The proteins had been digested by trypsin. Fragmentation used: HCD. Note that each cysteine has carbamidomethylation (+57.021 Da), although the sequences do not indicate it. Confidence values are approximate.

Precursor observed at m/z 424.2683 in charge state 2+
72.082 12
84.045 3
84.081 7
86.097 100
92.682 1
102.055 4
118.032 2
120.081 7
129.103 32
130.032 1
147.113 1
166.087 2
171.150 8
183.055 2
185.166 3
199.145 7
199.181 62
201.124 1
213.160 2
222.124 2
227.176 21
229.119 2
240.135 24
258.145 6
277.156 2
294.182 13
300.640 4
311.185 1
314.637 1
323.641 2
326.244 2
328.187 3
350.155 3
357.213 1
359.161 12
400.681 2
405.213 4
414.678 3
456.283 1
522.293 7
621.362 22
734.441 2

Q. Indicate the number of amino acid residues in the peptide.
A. Residue count: 7.

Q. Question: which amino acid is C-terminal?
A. Phenylalanine, i.e. F.

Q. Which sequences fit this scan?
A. LIVVEKF (high)

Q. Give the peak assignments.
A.
72.082 Imm-V
84.045 Imm-E-H2O
84.081 Imm-K-NH3
86.097 Imm-L/I
102.055 Imm-E
120.081 Imm-F
166.087 y(1)
171.150 internal VV-CO
185.166 internal IV-CO
199.145 internal VV
199.181 a(2)
201.124 internal VE-CO
213.160 internal IV
227.176 b(2)
229.119 internal VE
240.135 internal EK-H2O
258.145 internal EK
277.156 y(2)-NH3
294.182 y(2)
311.185 y(5)++
326.244 b(3)
328.187 internal VVE
357.213 internal VEK
405.213 y(3)-H2O
456.283 internal VVEK
522.293 y(4)
621.362 y(5)
734.441 y(6)

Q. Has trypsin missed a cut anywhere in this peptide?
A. Missed cleavage count: 1; located after K6.

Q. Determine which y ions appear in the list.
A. y1, y2, y4, y5 and y6.

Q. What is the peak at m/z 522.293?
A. m/z 522.293 is due to y(4), that is, the last 4 residues (VEKF), charge 1+.